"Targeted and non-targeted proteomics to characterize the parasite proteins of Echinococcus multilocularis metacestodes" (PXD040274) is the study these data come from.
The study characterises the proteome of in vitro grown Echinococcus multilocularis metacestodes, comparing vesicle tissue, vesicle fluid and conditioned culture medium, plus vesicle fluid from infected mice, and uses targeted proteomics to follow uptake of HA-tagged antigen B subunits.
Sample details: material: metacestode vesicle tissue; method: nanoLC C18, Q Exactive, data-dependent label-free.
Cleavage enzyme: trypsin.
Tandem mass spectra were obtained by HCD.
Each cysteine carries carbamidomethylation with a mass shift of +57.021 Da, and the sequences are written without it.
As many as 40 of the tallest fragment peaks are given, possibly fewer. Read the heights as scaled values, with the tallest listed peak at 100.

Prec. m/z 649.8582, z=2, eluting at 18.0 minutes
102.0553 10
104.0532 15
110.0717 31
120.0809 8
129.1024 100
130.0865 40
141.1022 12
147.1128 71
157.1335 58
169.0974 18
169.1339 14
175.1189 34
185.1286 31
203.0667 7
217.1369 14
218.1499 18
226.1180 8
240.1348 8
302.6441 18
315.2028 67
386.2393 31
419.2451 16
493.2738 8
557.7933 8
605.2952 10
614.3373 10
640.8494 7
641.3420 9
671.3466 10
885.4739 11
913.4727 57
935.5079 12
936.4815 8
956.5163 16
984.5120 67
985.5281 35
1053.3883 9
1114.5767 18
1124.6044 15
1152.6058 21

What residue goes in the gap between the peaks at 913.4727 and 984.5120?
Peak-to-peak difference 71.0393; matches alanine (A), residue mass 71.0371.

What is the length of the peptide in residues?
Peptide length = 12 residues.

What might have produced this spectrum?
1. ALESNRLEAPAK, probability 99%

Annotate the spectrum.
129.1024  y(1)-H2O
147.1128  y(1)
984.5120  b(9)
315.2028  y(3)
157.1335  a(2)
913.4727  b(8)
130.0865  y(1)-NH3
185.1286  b(2)
386.2393  y(4)
1152.6058  b(11)
169.0974  int AP
218.1499  y(2)
1114.5767  y(10)
956.5163  a(9)
1124.6044  a(11)
141.1022  int AP-CO
885.4739  a(8)
614.3373  y(11)++
671.3466  b(6)
102.0553  Imm-E
641.3420  prec-NH3++
493.2738  y(9)++
557.7933  y(10)++
240.1348  int APA
640.8494  prec-H2O++